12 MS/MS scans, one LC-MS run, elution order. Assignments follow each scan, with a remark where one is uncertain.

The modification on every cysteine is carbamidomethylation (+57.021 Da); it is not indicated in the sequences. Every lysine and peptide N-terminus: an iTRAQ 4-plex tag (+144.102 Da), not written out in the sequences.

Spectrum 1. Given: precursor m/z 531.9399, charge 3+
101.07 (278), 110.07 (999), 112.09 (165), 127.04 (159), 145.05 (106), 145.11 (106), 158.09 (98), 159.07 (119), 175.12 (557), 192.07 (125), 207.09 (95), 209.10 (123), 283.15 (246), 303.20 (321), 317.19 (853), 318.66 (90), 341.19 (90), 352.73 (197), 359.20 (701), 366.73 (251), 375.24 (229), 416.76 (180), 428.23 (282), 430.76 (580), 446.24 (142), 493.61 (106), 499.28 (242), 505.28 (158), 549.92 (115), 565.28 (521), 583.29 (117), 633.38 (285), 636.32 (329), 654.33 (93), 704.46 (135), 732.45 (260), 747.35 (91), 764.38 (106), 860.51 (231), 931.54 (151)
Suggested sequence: KSEVQAHS[+79.9663]PSR (98%)
Labelled peaks: 175.12 [y1]; 359.20 [y3]; 633.38 [b3]; 317.19 [b3²⁺]; 732.45 [b4]; 366.73 [b4²⁺]; 860.51 [b5]; 430.76 [b5²⁺]; 931.54 [b6]; 158.09 [y1-NH3]; 341.19 [y3-H2O]; 428.23 [y4-H3PO4]; 565.28 [y5-H3PO4]; 283.15 [y5-H3PO4²⁺]; 636.32 [y6-H3PO4]; 318.66 [y6-H3PO4²⁺]; 764.38 [y7-H3PO4]; 704.46 [a4]; 499.28 [precursor-H3PO4³⁺]; 209.10 [internal AH]; 101.07 [imm(Q)]; 110.07 [imm(H)]; 112.09 [imm(R-NH3)]; 145.11 [cleaved tag]

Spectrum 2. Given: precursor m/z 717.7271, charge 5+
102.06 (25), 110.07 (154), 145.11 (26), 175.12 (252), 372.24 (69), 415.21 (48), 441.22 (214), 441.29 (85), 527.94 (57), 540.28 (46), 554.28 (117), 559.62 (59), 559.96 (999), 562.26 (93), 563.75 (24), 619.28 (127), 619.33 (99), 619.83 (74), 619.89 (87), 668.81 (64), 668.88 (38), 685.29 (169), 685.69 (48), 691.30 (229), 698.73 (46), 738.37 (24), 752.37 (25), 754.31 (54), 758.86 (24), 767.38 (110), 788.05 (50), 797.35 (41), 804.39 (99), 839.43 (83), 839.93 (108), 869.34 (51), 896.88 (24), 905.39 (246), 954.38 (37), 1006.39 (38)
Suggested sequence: GGSSEELHDS[+79.9663]PRDNSDPAKPGNERQDHER (75%) or GGSSEELHDSPRDNS[+79.9663]DPAKPGNERQDHER (15%)
Too few site-determining ions to place the modification firmly.
Labelled peaks, taking the likeliest candidate: 175.12 [y1]; 441.22 [y3]; 839.43 [y13²⁺]; 559.96 [y13³⁺]; 788.05 [y19³⁺]; 562.26 [b5]; 691.30 [b6]; 804.39 [b7]; 954.38 [b16²⁺]; 415.21 [b4-H2O]; 905.39 [b16-H3PO4²⁺]; 441.29 [internal PAK]; 685.29 [internal PRDNSD]; 102.06 [imm(E)]; 110.07 [imm(H)]; 145.11 [cleaved tag]; 839.93 [y13²⁺ isotope]

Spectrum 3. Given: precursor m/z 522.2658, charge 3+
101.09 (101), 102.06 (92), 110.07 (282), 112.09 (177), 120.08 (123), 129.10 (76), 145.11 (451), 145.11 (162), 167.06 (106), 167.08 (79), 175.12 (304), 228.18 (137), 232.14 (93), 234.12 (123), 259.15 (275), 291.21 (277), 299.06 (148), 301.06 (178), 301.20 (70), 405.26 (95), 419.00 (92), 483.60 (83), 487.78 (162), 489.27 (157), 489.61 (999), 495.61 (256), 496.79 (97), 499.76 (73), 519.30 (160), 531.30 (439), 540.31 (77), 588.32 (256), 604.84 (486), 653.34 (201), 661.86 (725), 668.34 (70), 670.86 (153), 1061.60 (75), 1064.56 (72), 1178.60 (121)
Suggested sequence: NFSGGKS[+79.9663]GGNK (85%) or NFS[+79.9663]GGKSGGNK (15%)
Too few site-determining ions to place the modification firmly.
Labelled peaks, taking the likeliest candidate: 291.21 [y1]; 405.26 [y2]; 519.30 [y4]; 259.15 [b1]; 588.32 [y5-H3PO4]; 499.76 [y7-NH3²⁺]; 487.78 [y8-H3PO4²⁺]; 1061.60 [y9-H3PO4]; 531.30 [y9-H3PO4²⁺]; 604.84 [y10-H3PO4²⁺]; 489.61 [precursor-H3PO4³⁺]; 120.08 [imm(F)]; 145.11 [cleaved tag]

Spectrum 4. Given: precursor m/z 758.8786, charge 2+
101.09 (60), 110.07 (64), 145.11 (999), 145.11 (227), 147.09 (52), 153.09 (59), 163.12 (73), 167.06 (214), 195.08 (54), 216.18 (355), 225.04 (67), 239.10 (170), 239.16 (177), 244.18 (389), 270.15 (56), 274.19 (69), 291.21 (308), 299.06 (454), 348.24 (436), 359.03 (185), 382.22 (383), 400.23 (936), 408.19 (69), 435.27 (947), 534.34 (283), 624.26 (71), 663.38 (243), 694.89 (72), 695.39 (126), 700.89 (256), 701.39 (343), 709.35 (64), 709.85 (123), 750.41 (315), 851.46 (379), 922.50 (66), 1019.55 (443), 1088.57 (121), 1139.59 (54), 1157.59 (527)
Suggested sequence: VSS[+79.9663]PATSEVSGK (98%)
Labelled peaks: 291.21 [y1]; 348.24 [y2]; 435.27 [y3]; 534.34 [y4]; 663.38 [y5]; 750.41 [y6]; 851.46 [y7]; 922.50 [y8]; 1019.55 [y9]; 244.18 [b1]; 274.19 [y1-NH3]; 1088.57 [y10-H3PO4]; 400.23 [b3-H3PO4]; 216.18 [a1]; 270.15 [internal PAT]; 145.11 [cleaved tag]

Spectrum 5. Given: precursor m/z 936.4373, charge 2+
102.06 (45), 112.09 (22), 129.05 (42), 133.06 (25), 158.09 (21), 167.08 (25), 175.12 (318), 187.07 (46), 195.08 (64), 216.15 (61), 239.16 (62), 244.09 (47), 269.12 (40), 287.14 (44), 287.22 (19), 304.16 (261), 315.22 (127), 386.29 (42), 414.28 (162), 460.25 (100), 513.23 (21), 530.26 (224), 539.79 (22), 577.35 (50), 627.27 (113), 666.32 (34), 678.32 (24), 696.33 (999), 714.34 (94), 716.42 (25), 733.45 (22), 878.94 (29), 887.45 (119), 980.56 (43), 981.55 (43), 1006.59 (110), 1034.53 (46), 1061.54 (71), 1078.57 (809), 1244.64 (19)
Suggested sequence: AVVYRETDPS[+79.9663]PEER (99%)
Labelled peaks: 175.12 [y1]; 304.16 [y2]; 530.26 [y4]; 216.15 [b1]; 315.22 [b2]; 414.28 [b3]; 577.35 [b4]; 733.45 [b5]; 1078.57 [b8]; 539.79 [b8²⁺]; 158.09 [y1-NH3]; 287.14 [y2-NH3]; 513.23 [y4-NH3]; 696.33 [y6-H3PO4]; 716.42 [b5-NH3]; 1061.54 [b8-NH3]; 1244.64 [b10-H3PO4]; 287.22 [a2]; 386.29 [a3]; 887.45 [precursor-H3PO4²⁺]; 102.06 [imm(E)]; 112.09 [imm(R-NH3)]

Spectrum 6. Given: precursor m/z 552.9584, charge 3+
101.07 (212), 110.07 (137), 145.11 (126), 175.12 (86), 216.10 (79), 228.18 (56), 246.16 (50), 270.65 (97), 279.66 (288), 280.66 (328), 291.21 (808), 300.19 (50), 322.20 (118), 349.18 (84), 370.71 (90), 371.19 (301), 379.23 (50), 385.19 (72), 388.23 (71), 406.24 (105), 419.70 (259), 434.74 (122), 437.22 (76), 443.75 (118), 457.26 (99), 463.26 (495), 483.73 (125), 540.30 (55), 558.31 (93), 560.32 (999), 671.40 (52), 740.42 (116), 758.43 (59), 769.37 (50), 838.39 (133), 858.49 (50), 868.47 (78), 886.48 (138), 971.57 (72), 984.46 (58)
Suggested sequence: RSS[+79.9663]TLSQLPGDK (55%) or RS[+79.9663]STLSQLPGDK (25%) or RSST[+79.9663]LSQLPGDK (20%)
Too few site-determining ions to place the modification firmly.
Labelled peaks, taking the likeliest candidate: 291.21 [y1]; 406.24 [y2]; 463.26 [y3]; 560.32 [y4]; 280.66 [y4²⁺]; 769.37 [b5]; 385.19 [b5²⁺]; 984.46 [b7]; 388.23 [y2-H2O]; 457.26 [b3-H3PO4]; 558.31 [b4-H3PO4]; 279.66 [b4-H3PO4²⁺]; 671.40 [b5-H3PO4]; 758.43 [b6-H3PO4]; 838.39 [b6-H2O]; 419.70 [b6-H2O²⁺]; 886.48 [b7-H3PO4]; 443.75 [b7-H3PO4²⁺]; 483.73 [b7-H2O²⁺]; 216.10 [internal SQ]; 101.07 [imm(Q)]; 145.11 [cleaved tag]

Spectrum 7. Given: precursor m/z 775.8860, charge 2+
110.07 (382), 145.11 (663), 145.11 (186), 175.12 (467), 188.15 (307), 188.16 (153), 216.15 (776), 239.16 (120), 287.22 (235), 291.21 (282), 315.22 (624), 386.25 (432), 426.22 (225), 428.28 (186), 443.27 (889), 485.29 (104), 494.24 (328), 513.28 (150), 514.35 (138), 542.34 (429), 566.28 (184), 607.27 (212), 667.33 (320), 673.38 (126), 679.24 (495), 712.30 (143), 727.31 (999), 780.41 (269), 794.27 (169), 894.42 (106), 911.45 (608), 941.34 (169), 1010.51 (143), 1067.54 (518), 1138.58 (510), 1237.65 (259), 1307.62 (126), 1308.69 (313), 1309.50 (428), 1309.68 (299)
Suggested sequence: AVAGVMITAS[+79.9663]HNR (90%) or AVAGVMIT[+79.9663]ASHNR (10%)
Too few site-determining ions to place the modification firmly.
Labelled peaks, taking the likeliest candidate: 175.12 [y1]; 426.22 [y3]; 216.15 [b1]; 315.22 [b2]; 386.25 [b3]; 443.27 [b4]; 542.34 [b5]; 673.38 [b6]; 566.28 [y5-H3PO4]; 667.33 [y6-H3PO4]; 780.41 [y7-H3PO4]; 911.45 [y8-H3PO4]; 1010.51 [y9-H3PO4]; 1067.54 [y10-H3PO4]; 1138.58 [y11-H3PO4]; 1237.65 [y12-H3PO4]; 188.15 [a1]; 287.22 [a2]; 514.35 [a5]; 110.07 [imm(H)]; 145.11 [cleaved tag]

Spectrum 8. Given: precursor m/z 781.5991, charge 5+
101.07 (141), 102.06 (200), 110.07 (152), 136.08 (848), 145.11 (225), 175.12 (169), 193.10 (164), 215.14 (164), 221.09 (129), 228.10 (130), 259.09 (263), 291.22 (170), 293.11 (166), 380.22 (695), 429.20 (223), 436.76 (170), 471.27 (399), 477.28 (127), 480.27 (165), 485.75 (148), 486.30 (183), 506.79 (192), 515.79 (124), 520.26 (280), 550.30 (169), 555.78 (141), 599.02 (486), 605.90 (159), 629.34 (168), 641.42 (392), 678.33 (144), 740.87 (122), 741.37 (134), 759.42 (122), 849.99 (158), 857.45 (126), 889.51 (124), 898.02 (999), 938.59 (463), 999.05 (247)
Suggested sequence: KASS[+79.9663]DLSASTGYEEISDPTQEEKPSLPPRK (45%) or KAS[+79.9663]SDLSASTGYEEISDPTQEEKPSLPPRK (45%)
Too few site-determining ions to place the modification firmly.
Labelled peaks, taking the likeliest candidate: 291.22 [y1]; 641.42 [y4]; 938.59 [y7]; 605.90 [y8²⁺]; 898.02 [y13²⁺]; 599.02 [y13³⁺]; 999.05 [y15²⁺]; 429.20 [b5²⁺]; 485.75 [b6²⁺]; 889.51 [y13-NH3²⁺]; 759.42 [b5-H3PO4]; 380.22 [b5-H3PO4²⁺]; 436.76 [b6-H3PO4²⁺]; 480.27 [b7-H3PO4²⁺]; 520.26 [b7-H2O²⁺]; 515.79 [b8-H3PO4²⁺]; 555.78 [b8-H2O²⁺]; 678.33 [b11-H2O²⁺]; 193.10 [internal GY-CO]; 221.09 [internal GY]; 259.09 [internal EE]; 293.11 [internal YE]; 857.45 [internal PTQEEK]; 101.07 [imm(Q)]; 102.06 [imm(E)]; 136.08 [imm(Y)]; 145.11 [cleaved tag]

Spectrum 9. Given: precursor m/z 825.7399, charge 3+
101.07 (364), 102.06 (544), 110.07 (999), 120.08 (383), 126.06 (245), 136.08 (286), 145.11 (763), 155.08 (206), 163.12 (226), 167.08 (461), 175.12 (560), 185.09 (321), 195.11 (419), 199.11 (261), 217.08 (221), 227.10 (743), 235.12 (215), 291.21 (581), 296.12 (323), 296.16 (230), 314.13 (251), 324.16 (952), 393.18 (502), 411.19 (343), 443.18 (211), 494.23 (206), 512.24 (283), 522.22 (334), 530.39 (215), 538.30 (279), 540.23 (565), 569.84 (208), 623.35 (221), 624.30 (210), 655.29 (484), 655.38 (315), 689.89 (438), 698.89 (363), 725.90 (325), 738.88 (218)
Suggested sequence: LKLGGS[+79.9663]PTNGNSAAPSPPESEP (55%) or another sequence or form (45%)
Labelled peaks: 655.29 [y6]; 530.39 [b2]; 227.10 [y2-H2O]; 314.13 [y3-H2O]; 443.18 [y4-H2O]; 540.23 [y5-H2O]; 569.84 [b9-H3PO4²⁺]; 655.38 [b11-H3PO4²⁺]; 698.89 [b12-H3PO4²⁺]; 738.88 [b12-H2O²⁺]; 324.16 [internal PPE]; 411.19 [internal SPPE]; 102.06 [imm(E)]; 145.11 [cleaved tag]

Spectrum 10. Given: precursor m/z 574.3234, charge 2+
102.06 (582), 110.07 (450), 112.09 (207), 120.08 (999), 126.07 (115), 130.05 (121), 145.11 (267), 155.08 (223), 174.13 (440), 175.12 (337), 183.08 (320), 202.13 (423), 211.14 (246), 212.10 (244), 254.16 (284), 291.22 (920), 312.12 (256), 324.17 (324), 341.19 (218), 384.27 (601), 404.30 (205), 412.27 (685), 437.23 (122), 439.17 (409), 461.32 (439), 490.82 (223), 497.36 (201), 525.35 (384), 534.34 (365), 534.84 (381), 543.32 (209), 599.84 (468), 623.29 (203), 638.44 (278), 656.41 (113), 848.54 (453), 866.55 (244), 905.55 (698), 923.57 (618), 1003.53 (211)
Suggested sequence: GPLLLAPRS[+79.9663] (99%)
Labelled peaks: 439.17 [y3]; 623.29 [y5]; 202.13 [b1]; 412.27 [b3]; 525.35 [b4]; 638.44 [b5]; 341.19 [y3-H3PO4]; 848.54 [y8-H3PO4]; 174.13 [a1]; 384.27 [a3]; 497.36 [a4]; 112.09 [imm(R-NH3)]; 145.11 [cleaved tag]

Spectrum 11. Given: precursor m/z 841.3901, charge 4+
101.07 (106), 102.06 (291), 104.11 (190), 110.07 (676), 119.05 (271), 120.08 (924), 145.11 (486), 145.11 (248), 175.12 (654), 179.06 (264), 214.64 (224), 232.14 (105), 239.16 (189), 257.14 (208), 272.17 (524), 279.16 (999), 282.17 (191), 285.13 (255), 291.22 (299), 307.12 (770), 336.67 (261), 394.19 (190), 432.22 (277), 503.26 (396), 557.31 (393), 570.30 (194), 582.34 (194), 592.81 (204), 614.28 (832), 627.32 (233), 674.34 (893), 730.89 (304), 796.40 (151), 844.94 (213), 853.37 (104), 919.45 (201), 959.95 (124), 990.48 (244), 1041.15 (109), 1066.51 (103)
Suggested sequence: HFSTLKDDDLVEFSDLES[+79.9663]EDDERPR (95%)
Labelled peaks: 175.12 [y1]; 272.17 [y2]; 214.64 [y3²⁺]; 557.31 [y4]; 279.16 [y4²⁺]; 336.67 [y5²⁺]; 394.19 [y6²⁺]; 282.17 [b1]; 674.34 [b9²⁺]; 730.89 [b10²⁺]; 844.94 [b12²⁺]; 614.28 [y10-H3PO4²⁺]; 853.37 [y14-H3PO4²⁺]; 503.26 [internal KDD]; 102.06 [imm(E)]; 110.07 [imm(H)]; 120.08 [imm(F)]; 145.11 [cleaved tag]

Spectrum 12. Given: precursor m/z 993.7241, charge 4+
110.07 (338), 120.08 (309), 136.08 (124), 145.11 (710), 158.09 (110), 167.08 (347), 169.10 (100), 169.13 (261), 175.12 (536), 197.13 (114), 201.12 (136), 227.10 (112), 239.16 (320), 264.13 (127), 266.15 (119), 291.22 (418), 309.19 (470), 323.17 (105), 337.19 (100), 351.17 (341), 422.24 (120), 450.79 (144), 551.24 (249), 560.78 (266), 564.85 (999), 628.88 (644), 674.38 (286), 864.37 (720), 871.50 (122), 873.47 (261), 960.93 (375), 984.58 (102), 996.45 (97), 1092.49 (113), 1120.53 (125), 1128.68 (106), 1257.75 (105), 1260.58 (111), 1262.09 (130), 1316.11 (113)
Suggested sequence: ILQEKLDQPVS[+79.9663]APPS[+79.9663]PRDISMEIDSPENMMR (85%) or another sequence or form (15%)
Labelled peaks: 175.12 [y1]; 551.24 [y4]; 864.37 [y7]; 1092.49 [y9]; 960.93 [y16²⁺]; 450.79 [b5²⁺]; 1128.68 [b7]; 564.85 [b7²⁺]; 628.88 [b8²⁺]; 158.09 [y1-NH3]; 266.15 [internal APP]; 145.11 [cleaved tag]

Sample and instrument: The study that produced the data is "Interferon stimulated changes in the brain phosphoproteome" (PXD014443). Sample: Mus musculus. The sample: material: primary astrocytes; extract: singly phosphorylated peptides; fraction: 2. The digestion used trypsin. Acquired on Q Exactive.